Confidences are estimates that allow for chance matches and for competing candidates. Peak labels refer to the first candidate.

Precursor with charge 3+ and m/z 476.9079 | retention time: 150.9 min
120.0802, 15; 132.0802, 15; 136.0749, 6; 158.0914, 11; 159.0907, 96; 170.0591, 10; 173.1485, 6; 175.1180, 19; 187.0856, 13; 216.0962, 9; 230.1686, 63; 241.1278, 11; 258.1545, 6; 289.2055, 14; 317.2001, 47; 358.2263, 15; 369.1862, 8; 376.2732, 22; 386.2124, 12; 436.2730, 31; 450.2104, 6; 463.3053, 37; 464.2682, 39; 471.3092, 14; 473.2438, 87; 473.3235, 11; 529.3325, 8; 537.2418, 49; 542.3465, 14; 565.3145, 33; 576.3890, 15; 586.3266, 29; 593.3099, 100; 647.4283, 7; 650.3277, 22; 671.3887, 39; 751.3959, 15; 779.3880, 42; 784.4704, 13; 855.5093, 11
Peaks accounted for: 120.0802 [Imm-F], 158.0914 [y_1-NH3], 159.0907 [Imm-W], 175.1180 [y_1], 216.0962 [internal SQ], 230.1686 [whole tag], 258.1545 [y_2-CH4SO], 289.2055 [a_1], 317.2001 [b_1], 386.2124 [y_3-CH4SO], 436.2730 [a_2], 450.2104 [y_3], 464.2682 [b_2], 473.2438 [y_4-CH4SO], 537.2418 [y_4], 565.3145 [a_3], 586.3266 [y_5-CH4SO], 593.3099 [b_3], 650.3277 [y_5], 751.3959 [a_4], 779.3880 [b_4]
ID: [+229.1629]-SFEWLSQM[+15.9949]R, 99%
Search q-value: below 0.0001
Measured neutral mass: 1427.702 Da
Likely also present: [+229.1629]-QLAELAISK[+229.1629], 3+, precursor 477.64. Ions: 376.2732 [y_1], 463.3053 [y_2], 471.3092 [b_2], 542.3465 [b_3], 576.3890 [y_3], 647.4283 [y_4], 671.3887 [b_4], 784.4704 [b_5], 855.5093 [b_6]

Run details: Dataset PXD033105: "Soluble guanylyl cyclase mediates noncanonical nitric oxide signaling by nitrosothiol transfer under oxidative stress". The study covers Mus musculus and Rattus norvegicus. The protease used was trypsin. The peptides were measured on Q Exactive HF.